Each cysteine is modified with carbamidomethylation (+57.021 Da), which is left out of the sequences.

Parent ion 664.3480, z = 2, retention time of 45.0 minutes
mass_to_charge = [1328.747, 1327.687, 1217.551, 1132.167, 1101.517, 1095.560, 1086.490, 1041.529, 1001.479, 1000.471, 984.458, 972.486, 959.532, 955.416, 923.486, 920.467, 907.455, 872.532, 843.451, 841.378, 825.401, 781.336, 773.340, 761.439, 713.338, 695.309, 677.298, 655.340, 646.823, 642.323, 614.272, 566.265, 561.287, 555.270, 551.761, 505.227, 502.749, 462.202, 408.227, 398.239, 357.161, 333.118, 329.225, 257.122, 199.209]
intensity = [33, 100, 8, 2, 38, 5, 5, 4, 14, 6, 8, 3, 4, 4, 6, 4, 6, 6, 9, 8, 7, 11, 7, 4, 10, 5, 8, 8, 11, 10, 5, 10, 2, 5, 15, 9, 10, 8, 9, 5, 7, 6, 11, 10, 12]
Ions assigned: y3+ +FNK (408.227), y5+ +SF (642.323), y8+ +DDK (1000.471), y9+ +T (1101.517), b8+ (920.467), prec-H2O++ (655.340), prec+ (1327.687)
Leading candidate: IITDDKSFFNK
ID confidence: 0.90
Modified residues: none
Formula: C61H94N14O19
Calculated mass: 1326.6820 Da
Matched intensity: 36%
Backbone bonds with an ion: 4 of 10
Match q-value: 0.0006
From protein: Chain length determinant protein (Fjoh_1029, A5FL56)
Protein positions: 96-106
Precursor neutral mass: 1326.681 Da
Order not fixed by the main ion series: D4-K6, S7-F8, F9-K11

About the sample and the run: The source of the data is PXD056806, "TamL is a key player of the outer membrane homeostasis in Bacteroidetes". Organism(s): Flavobacterium johnsoniae. The proteins were cleaved with trypsin. Analysis was carried out on timsTOF Pro.